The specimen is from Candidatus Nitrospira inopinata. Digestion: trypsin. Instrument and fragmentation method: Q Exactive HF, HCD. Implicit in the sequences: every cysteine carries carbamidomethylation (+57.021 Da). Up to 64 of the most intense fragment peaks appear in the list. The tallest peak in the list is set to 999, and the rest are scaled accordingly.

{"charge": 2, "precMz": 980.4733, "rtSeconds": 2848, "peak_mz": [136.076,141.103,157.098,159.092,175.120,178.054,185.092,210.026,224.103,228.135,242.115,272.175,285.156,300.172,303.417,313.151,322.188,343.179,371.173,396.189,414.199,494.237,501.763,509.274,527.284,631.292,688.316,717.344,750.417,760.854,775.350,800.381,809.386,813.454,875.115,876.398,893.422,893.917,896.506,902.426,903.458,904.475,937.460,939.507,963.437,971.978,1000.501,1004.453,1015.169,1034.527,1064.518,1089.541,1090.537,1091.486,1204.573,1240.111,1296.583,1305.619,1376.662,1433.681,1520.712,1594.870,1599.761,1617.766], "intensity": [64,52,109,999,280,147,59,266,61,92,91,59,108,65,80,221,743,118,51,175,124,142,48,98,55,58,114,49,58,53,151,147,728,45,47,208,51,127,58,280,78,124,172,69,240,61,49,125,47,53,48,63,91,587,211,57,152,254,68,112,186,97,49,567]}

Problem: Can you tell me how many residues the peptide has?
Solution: The peptide has 18 residues.

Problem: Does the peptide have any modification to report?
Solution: Yes, it is modified: carbamylation on the N-terminus.

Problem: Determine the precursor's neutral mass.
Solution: 1958.932 Da, found by subtracting 1.00728 from the m/z and multiplying the difference by 2.

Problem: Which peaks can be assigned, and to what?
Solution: 175.120 is y_1 | 322.188 is y_2 | 494.237 is y_4 | 631.292 is y_5 | 688.316 is y_6 | 775.350 is y_7 | 876.398 is y_8 | 1004.453 is y_9 | 1091.486 is y_10 | 1204.573 is y_11 | 1305.619 is y_12 | 1376.662 is y_13 | 1433.681 is y_14 | 717.344 is y_14^2 | 1520.712 is y_15 | 760.854 is y_15^2 | 1617.766 is y_16 | 809.386 is y_16^2 | 902.426 is y_17^2 | 157.098 is b_1 | 343.179 is b_2 | 893.422 is b_17^2 | 1599.761 is y_16-H2O | 800.381 is y_16-H2O^2 | 893.917 is y_17-NH3^2 | 185.092 is internal PS | 224.103 is internal PSG-H2O | 242.115 is internal PSG | 313.151 is internal PSGA | 371.173 is internal WPS | 414.199 is internal PSGAT | 527.284 is internal PSGATI | 159.092 is immonium W

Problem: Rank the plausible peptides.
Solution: (carb)-IWPSGATISQTSGHGDFR - 85%

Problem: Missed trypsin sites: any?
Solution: None present.